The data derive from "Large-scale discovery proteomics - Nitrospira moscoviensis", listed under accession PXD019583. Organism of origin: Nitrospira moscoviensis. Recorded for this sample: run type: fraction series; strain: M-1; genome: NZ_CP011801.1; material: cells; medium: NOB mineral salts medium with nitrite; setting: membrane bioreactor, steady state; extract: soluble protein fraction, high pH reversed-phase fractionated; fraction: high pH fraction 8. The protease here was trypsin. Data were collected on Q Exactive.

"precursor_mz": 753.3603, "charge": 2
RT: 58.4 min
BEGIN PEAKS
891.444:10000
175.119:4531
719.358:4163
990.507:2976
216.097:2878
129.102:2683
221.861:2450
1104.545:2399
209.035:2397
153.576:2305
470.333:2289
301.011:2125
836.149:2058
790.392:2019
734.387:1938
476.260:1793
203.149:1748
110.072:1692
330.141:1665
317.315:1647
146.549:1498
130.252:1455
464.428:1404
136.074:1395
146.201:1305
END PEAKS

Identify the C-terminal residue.
Arginine, written R.

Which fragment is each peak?
mz,ion
175.119,y1
476.260,y4
719.358,y6
790.392,y7
891.444,y8
990.507,y9
1104.545,y10
216.097,internal-SQ

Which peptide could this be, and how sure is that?
ADSQNVTAGWMAVR
ID confidence: firm

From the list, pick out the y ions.
y1, y4, y6, y7, y8, y9 and y10.